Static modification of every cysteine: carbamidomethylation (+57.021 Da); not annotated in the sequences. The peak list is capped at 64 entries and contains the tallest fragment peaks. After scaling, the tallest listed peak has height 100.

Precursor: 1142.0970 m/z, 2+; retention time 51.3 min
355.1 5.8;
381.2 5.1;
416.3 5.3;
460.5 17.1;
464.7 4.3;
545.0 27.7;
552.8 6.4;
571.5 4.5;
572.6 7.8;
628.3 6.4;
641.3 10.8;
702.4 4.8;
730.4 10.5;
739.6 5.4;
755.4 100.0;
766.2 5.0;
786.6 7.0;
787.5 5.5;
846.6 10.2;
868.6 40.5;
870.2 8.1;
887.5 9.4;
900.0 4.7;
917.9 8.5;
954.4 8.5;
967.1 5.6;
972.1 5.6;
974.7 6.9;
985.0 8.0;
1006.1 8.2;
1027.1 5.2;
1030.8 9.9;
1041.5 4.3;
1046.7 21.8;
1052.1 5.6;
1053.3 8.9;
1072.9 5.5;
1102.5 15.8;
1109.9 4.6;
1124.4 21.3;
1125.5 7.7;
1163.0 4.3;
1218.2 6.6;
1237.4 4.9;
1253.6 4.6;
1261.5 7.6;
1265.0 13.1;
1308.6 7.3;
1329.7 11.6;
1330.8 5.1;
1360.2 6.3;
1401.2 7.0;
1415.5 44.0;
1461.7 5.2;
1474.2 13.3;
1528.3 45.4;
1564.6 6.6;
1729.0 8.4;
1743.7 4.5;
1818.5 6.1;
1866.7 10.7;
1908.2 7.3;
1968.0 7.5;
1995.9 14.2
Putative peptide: (+42.01)-M(+15.99)DATVIDELQQILPIEQLR, probability 0.90
Mods: acetylation on the N-terminus and oxidation on M1; Molecular formula: C99H167N25O34S; Calculated mass: 2282.1828 Da; Matched intensity: 37%; Source protein: Protein sprouty homolog 3 (Spry3, Q3UUD2); Position in protein: 1-19; Species: Mus musculus
Marked peaks: 755.4 y(6) | 1415.5 b(12) | 868.6 y(7) | 545.0 y(4) | 1995.9 b(17) | 641.3 y(5)-NH3 | 954.4 y(16)++ | 1968.0 a(17) | 1908.2 y(16) | 416.3 y(3) | 1461.7 y(12)-H2O

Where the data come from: The sample analysed here came from Mus musculus. Digestion enzyme: trypsin. Run on LTQ Orbitrap, fragmented with CID. Fragment masses are of low resolution, good to about 0.5 m/z.